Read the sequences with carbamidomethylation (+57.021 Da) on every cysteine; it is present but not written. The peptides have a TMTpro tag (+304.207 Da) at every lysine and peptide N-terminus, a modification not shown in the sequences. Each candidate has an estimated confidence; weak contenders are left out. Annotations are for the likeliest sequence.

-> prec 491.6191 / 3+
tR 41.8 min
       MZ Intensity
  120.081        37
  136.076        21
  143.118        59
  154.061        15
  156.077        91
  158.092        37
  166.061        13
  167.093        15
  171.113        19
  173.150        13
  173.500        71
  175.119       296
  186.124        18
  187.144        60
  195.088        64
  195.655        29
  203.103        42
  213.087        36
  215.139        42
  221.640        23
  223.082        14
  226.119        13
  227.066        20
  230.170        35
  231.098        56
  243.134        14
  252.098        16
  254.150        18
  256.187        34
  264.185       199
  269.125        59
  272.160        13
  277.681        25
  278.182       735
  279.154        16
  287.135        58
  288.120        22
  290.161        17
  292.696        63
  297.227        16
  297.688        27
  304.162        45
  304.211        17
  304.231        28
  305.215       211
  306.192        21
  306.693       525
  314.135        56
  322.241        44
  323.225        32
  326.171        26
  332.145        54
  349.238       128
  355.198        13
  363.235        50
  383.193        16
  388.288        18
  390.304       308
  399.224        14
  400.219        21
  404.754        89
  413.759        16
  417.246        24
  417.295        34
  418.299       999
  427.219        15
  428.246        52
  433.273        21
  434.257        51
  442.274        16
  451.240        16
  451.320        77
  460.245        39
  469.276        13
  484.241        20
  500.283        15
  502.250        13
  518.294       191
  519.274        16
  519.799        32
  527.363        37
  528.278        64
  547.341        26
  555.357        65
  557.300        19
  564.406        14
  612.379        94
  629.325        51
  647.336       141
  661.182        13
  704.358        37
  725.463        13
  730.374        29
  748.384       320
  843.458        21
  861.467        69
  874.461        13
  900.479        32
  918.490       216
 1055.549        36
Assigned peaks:
| m/z | ion |
|---|---|
| 175.12 | y1 |
| 304.16 | y2 |
| 417.25 | y3 |
| 518.29 | y4 |
| 647.34 | y5 |
| 748.38 | y6 |
| 861.47 | y7 |
| 918.49 | y8 |
| 1055.55 | y9 |
| 528.28 | y9++ |
| 418.30 | b1 |
| 555.36 | b2 |
| 278.18 | b2++ |
| 612.38 | b3 |
| 306.69 | b3++ |
| 725.46 | b4 |
| 363.24 | b4++ |
| 413.76 | b5++ |
| 158.09 | y1-NH3 |
| 287.14 | y2-NH3 |
| 400.22 | y3-NH3 |
| 500.28 | y4-H2O |
| 629.33 | y5-H2O |
| 730.37 | y6-H2O |
| 843.46 | y7-H2O |
| 900.48 | y8-H2O |
| 519.27 | y9-H2O++ |
| 297.69 | b3-H2O++ |
| 404.75 | b5-H2O++ |
| 469.28 | b6-H2O++ |
| 519.80 | b7-H2O++ |
| 390.30 | a1 |
| 527.36 | a2 |
| 143.12 | internal GL-CO |
| 167.09 | internal HG-CO |
| 171.11 | internal GL |
| 187.14 | internal LT-CO |
| 195.09 | internal HG |
| 203.10 | internal TE-CO |
| 213.09 | internal TE-H2O |
| 215.14 | internal LT |
| 231.10 | internal TE |
| 243.13 | internal IE |
| 254.15 | internal GLT-H2O |
| 272.16 | internal GLT |
| 314.14 | internal TET-H2O |
| 332.15 | internal TET |
| 305.22 | cleaved tag |
Sequences that fit:
- IHGLTETIER, probability 99%
Modifications: only the fixed ones; Calculated mass: 1471.8319 Da; Intensity explained: 76%; Cleavages seen: 9 of 9; Protein: Similar to paraneoplastic antigen (Predicted) (Cdr2l, A6HKM0); Residues whose order the peaks leave open: none

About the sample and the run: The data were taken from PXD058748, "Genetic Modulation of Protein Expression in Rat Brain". Organism: Rattus norvegicus. Brain proteomes of two parental rat strains and 29 HXB/BXH recombinant inbred strains were profiled by TMT-based proteomics to map genetic regulation of protein expression. Runs are fractions of pooled TMT-labelled samples, so individual strains are mixed within each run. The sample: material: whole brain. For digestion, trypsin was used. Mass spectrometer: Orbitrap Fusion. Fragmentation method: HCD.